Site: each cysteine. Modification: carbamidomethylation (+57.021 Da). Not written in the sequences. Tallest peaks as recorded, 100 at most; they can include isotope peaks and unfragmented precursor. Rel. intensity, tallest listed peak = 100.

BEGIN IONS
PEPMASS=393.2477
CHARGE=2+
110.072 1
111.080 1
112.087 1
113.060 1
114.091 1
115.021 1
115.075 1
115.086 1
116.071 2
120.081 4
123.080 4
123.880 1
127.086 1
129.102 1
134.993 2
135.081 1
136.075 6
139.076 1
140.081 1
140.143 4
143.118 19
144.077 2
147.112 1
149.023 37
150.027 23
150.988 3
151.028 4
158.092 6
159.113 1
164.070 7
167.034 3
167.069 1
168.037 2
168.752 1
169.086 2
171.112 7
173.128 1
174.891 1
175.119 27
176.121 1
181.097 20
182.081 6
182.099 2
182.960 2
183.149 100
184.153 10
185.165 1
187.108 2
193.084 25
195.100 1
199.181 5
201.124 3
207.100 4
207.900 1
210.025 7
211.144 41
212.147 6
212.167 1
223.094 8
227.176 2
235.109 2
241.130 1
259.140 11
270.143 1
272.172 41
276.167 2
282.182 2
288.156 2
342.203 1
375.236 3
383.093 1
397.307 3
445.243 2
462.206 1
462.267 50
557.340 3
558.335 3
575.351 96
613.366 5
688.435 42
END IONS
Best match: PLISVTR
P(correct): 99%
Modified residues: none; Calculated monoisotopic mass: 784.4807 Da; Matched intensity: 59%; Species: Synechococcus elongatus; Stretches of unproven order: none
Labelled peaks:
112.087  R-NH3 immonium
158.092  y1-NH3+
159.113  SV-CO internal
173.128  IS-CO internal
175.119  y1+
176.121  y1+ M+1
183.149  a2+
184.153  a2+ M+1
187.108  SV internal
199.181  LI-CO internal
201.124  IS internal
211.144  b2+
212.147  b2+ M+1
227.176  LI internal
259.140  y2-NH3+
270.143  SVT-H2O internal
276.167  y2+
288.156  SVT internal
375.236  y3+
445.243  y4-NH3+
462.267  y4+
557.340  y5-H2O+
575.351  y5+
688.435  y6+

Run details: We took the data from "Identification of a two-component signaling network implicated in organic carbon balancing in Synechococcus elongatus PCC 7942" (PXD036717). Organism(s): Synechococcus elongatus PCC 7942 = FACHB-805. Recorded for this sample: strain: PCC 7942; material: cells; genotype: sucrose export strain (CscB-SPS); extract: streptavidin-enriched biotinylated proteins; comparison: ManS-APEX2 bait versus parent strain without fusion. Digestion: trypsin. Mass spectrometer used: Q Exactive. Note that fragments of known charge are reported as if singly charged.